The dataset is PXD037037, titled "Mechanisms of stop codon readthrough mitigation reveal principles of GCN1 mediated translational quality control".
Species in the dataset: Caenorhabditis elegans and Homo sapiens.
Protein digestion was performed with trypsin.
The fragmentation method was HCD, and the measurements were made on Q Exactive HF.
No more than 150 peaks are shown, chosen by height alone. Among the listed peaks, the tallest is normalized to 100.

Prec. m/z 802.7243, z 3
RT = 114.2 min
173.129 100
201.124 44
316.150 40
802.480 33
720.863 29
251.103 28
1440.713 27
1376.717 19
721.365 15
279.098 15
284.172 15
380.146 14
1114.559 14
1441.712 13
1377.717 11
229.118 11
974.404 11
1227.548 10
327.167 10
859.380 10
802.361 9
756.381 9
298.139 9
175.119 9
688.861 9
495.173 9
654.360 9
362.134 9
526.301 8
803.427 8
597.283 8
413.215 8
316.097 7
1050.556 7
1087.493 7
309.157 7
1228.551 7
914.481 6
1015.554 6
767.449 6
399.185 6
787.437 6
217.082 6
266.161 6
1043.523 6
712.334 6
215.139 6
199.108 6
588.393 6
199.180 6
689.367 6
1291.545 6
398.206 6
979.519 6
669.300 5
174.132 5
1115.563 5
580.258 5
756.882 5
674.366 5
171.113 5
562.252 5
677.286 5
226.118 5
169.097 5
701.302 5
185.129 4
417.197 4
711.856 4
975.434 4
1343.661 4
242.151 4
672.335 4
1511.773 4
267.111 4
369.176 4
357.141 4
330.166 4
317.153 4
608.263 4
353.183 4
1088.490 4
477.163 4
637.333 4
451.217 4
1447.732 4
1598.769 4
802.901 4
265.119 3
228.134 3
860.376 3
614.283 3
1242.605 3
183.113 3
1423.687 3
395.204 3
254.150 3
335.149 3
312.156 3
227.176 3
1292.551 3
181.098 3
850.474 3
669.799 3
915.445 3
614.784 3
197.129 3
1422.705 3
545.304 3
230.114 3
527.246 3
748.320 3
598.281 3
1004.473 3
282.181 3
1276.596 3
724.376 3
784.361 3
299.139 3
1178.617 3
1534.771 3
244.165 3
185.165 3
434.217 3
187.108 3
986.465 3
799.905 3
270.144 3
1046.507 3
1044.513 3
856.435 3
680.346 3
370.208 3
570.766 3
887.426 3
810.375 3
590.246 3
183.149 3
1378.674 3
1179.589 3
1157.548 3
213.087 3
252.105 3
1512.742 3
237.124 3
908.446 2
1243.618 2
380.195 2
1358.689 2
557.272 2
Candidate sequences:
1. SIDYTDLSAPTQAEM[+15.9949]IQLEHK, probability 0.99
PTMs: oxidation on M15
Molecular formula: C103H164N26O38S
Monoisotopic mass: 2405.1421 Da
Intensity explained: 66%
Bonds covered: 17 of 20
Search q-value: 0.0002
Measured neutral mass: 2405.151 Da
Order not shown by the fragments: S1-I2, Y4-T5, H20-K21
Interpreted peaks: 169.097 [internal AP], 171.113 [internal PT-CO], 173.129 [a2], 174.132 [a2 M+1], 181.098 [internal PT-H2O], 183.113 [b2-H2O], 199.108 [internal PT], 201.124 [b2], 217.082 [internal TD], 229.118 [internal ID], 230.114 [internal TQ], 237.124 [internal YT-CO], 242.151 [internal IQ], 251.103 [internal DY-CO], 252.105 [internal DY-CO M+1], 265.119 [internal YT], 266.161 [y2-H2O], 267.111 [internal EH], 270.144 [internal APT], 279.098 [internal DY], 284.172 [y2], 298.139 [b3-H2O], 309.157 [internal PTQ-H2O], 312.156 [internal TDL-H2O], 316.150 [b3], 317.153 [b3 M+1], 327.167 [internal PTQ], 330.166 [internal TDL], 362.134 [internal DYT-H2O], 380.146 [internal DYT], 380.195 [internal LEH], 395.204 [y3-H2O], 398.206 [internal APTQ], 413.215 [y3], 417.197 [internal TDLS], 495.173 [internal DYTD], 526.301 [y4], 527.246 [internal PTQAE], 562.252 [b5-H2O], 580.258 [b5], 637.333 [y5-NH3], 654.360 [y5], 672.335 [y11++], 677.286 [b6-H2O], 688.861 [y12-CH4SO++], 689.367 [y12-CH4SO++ M+1], 711.856 [y12-H2O++], 720.863 [y12++], 721.365 [y12++ M+1], 724.376 [y13-CH4SO++], 756.381 [y13++], 756.882 [y13++ M+1], 767.449 [y6], 799.905 [y14++], 850.474 [y7-CH4SO], 856.435 [y15++], 914.481 [y7], 979.519 [y8-CH4SO], 1043.523 [y8], 1050.556 [y9-CH4SO], 1114.559 [y9], 1115.563 [y9 M+1], 1178.617 [y10-CH4SO], 1242.605 [y10], 1243.618 [y10 M+1], 1343.661 [y11], 1376.717 [y12-CH4SO], 1377.717 [y12-CH4SO M+1], 1422.705 [y12-H2O], 1423.687 [y12-NH3], 1440.713 [y12], 1441.712 [y12 M+1], 1511.773 [y13], 1598.769 [y14]